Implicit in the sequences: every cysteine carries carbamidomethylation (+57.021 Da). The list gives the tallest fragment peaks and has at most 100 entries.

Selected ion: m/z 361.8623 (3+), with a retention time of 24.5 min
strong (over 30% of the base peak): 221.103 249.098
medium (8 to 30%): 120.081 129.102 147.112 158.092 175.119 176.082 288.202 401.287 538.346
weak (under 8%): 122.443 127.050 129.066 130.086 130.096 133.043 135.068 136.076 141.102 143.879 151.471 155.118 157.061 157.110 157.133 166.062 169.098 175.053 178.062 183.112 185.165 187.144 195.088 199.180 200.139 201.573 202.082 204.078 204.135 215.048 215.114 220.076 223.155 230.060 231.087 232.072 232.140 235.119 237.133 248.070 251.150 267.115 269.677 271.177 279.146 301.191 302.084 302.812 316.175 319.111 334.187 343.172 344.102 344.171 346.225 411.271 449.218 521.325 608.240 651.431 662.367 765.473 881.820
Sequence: ACSNIHILR
Est. probability: 99%
Modified residues: only the fixed ones
Elemental formula: C45H78N16O13S
Backbone bonds with an ion: 6 of 8
Measured neutral mass: 1082.565 Da
Order not shown by the fragments: A1-S3
Interpreted peaks: 133.043 (C(cam) immonium); 157.110 (y1-H2O); 158.092 (y1-NH3); 175.119 (y1); 204.078 (a2); 269.677 (y4^2); 271.177 (y2-NH3); 288.202 (y2); 319.111 (b3); 401.287 (y3); 538.346 (y4); 651.431 (y5); 765.473 (y6)

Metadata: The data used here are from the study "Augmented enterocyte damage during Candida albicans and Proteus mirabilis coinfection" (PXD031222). Species in the dataset: Candida albicans and Proteus mirabilis HI4320. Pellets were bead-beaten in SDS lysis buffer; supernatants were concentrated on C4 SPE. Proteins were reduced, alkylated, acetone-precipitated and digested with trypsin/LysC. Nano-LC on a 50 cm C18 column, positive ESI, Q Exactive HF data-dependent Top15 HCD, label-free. Sample details: strain: HI4320; medium: KBM cell culture medium; treatment: none (unconditioned medium); time: 5 h. The protein sample was treated with trypsin for digestion. Tandem mass spectra were obtained on Q Exactive HF.